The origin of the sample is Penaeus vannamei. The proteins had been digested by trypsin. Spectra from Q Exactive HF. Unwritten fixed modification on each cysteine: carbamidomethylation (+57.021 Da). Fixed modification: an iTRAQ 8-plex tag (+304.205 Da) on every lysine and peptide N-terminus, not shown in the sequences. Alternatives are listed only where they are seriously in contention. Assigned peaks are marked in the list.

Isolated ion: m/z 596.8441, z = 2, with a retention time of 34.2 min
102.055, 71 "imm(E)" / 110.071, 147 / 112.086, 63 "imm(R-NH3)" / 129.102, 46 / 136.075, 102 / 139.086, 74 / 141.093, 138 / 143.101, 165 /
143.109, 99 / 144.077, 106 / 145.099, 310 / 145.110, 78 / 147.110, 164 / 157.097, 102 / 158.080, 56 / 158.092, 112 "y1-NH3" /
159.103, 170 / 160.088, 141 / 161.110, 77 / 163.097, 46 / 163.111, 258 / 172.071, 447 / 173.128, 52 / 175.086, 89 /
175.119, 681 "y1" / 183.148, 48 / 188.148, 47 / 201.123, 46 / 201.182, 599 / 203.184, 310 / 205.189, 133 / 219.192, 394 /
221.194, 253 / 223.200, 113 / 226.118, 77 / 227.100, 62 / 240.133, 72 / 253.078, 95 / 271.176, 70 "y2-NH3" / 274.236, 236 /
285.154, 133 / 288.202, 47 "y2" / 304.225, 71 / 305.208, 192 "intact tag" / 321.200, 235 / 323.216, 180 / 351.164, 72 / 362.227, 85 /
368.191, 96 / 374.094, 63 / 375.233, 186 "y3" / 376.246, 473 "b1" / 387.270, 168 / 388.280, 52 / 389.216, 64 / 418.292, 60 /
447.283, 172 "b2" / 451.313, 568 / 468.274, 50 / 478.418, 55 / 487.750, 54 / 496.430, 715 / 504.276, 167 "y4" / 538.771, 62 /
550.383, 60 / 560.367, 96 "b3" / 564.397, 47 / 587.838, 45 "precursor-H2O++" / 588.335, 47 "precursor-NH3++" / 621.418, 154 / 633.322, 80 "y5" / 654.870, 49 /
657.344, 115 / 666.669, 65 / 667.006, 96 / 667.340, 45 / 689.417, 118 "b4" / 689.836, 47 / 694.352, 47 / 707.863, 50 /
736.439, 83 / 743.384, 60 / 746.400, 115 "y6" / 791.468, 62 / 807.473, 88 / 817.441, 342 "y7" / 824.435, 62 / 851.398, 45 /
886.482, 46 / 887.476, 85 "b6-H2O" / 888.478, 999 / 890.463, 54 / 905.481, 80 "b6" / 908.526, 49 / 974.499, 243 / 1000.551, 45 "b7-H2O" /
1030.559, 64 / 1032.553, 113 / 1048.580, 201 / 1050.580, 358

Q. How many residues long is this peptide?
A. 8 residues in total.

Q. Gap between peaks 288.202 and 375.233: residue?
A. The interval measures 87.031 and matches serine (S), residue mass 87.032.

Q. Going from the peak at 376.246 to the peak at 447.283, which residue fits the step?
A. Difference 71.037, in line with alanine (A) (residue mass 71.037).

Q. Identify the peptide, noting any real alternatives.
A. AALEESLR (0.99)

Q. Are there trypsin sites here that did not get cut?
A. It has none.